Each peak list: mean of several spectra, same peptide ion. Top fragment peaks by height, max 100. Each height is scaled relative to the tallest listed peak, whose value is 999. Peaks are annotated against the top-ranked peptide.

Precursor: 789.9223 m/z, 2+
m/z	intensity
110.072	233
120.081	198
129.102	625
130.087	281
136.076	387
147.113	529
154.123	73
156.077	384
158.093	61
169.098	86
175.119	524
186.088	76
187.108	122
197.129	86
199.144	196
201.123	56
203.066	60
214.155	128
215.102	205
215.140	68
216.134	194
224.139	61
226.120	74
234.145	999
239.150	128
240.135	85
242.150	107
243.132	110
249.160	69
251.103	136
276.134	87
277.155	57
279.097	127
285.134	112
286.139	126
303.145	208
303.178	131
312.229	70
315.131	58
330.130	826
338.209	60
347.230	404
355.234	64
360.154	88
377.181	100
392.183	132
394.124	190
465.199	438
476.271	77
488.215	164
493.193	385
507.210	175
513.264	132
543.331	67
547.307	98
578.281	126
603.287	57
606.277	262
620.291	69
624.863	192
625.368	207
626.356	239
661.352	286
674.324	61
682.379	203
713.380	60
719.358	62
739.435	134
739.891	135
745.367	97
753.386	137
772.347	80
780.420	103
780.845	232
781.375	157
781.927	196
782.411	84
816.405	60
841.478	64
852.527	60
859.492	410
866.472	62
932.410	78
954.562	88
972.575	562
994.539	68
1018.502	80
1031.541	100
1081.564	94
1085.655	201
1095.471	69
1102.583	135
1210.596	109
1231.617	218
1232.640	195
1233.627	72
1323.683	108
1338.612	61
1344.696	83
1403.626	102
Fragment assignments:
147.113  y1 +K
234.145  y2 +S
347.230  y3 +L
476.271  y4 +E
547.307  y5 +A
661.352  y6 +N
625.368  y10++
215.102  b2 +VD
330.130  b3 +D
493.193  b4 +Y
606.277  b5 +I
719.358  b6 +I
129.102  y1-H2O
130.087  y1-NH3
216.134  y2-H2O
187.108  a2
465.199  a4
578.281  a5
315.131  int. NAE
392.183  int. DYI
394.124  int. DDY
507.210  int. DDYI
136.076  imm. Y
Suggested sequence: VDDYIIK[Propionamide]NAELSK
Probability correct: 0.99
Mods: propionamide on K7
Calculated monoisotopic mass: 1577.8301 Da
Share of listed intensity explained: 42%
Bonds covered: 11 of 12
From protein: Pole-localizer protein TmaR (tmaR, P0A8M6)
Location: 76-88
Residues whose order the peaks leave open: V1-D2

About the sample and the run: The sample under study is from Escherichia coli. Fragmentation technique: HCD.